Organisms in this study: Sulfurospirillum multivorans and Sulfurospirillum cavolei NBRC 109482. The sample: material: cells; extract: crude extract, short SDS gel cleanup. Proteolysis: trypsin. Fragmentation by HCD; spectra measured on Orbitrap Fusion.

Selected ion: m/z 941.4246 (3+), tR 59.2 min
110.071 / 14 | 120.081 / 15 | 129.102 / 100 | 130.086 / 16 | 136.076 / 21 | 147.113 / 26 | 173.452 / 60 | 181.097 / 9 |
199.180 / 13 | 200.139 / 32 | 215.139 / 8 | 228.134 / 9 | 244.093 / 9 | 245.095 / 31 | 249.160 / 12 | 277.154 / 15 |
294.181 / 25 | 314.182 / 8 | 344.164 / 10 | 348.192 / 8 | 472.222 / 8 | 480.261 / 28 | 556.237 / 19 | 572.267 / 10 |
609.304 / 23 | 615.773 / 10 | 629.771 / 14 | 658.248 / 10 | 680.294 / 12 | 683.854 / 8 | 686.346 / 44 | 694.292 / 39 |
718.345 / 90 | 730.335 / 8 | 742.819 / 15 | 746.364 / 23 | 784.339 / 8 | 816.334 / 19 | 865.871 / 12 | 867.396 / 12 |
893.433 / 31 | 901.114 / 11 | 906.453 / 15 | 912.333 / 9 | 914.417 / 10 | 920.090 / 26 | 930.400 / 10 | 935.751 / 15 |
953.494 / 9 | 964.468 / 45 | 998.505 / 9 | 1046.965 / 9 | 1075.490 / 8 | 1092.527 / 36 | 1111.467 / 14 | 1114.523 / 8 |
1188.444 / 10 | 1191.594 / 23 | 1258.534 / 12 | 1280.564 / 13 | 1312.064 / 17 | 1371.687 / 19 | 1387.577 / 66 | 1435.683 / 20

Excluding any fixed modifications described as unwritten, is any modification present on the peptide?
Yes. To report: oxidation on M14.

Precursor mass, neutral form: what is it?
2821.252 Da; that is (m/z − 1.00728) times 3.

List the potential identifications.
AKNEESAHEDFEPM(ox)VQAFHEWFK (confidence 99%)

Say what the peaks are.
y1	147.113
y2	294.181
y3	480.261
y4	609.304
y5	746.364
y6	893.433
y7	964.468
y8	1092.527
y9	1191.594
y11	1435.683
y11(2+)	718.345
y16(2+)	1046.965
y21(2+)	1312.064
b2	200.139
b3	314.182
b5	572.267
b7	730.335
b8	867.396
b10	1111.467
b10(2+)	556.237
b11	1258.534
b11(2+)	629.771
b12	1387.577
b12(2+)	694.292
b13(2+)	742.819
b14(2+)	816.334
b15(2+)	865.871
y1-H2O	129.102
y1-NH3	130.086
y2-NH3	277.154
y8-NH3	1075.490
y11-CH4SO	1371.687
y11-CH4SO(2+)	686.346
parent-CH4SO(3+)	920.090
parent-NH3(3+)	935.751
internal-VQ	228.134
internal-NE	244.093
internal-PM(ox)	245.095
internal-PM(ox)V	344.164
internal-PM(ox)VQ	472.222
immonium H	110.071
immonium F	120.081

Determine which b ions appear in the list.
b2, b3, b5, b7, b8, b10, b11, b12, b13, b14 and b15.

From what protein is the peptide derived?
Redox-active protein (SMUL_2097, A0AA86AP79, Sulfurospirillum multivorans), residues 72 to 94.